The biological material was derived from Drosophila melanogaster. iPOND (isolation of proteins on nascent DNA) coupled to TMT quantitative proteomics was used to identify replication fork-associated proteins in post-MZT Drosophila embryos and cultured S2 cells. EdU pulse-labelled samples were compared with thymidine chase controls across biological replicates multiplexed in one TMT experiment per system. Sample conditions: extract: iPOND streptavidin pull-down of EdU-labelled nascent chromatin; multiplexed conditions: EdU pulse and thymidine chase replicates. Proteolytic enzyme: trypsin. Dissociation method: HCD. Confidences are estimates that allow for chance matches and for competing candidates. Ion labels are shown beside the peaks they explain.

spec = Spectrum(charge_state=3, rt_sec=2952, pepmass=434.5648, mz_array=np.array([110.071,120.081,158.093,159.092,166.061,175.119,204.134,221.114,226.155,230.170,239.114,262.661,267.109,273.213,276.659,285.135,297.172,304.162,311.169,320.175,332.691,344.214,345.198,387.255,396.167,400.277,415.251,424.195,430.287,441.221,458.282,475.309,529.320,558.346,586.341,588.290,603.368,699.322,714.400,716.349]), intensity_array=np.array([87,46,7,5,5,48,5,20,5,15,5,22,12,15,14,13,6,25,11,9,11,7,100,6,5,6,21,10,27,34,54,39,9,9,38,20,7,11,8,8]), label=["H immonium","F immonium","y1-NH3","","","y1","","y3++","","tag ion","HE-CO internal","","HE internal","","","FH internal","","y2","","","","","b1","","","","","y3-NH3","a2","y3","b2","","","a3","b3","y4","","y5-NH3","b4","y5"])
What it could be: {"(tmt)-DLQQFHER": 0.99}
Modifications: a TMT 6/10/11-plex tag on the N-terminus
Chemical formula: C54[13C]4H89N16[15N]O17
Error: -0.1 ppm
Matched intensity: 74%
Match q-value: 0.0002
Order not shown by the fragments: none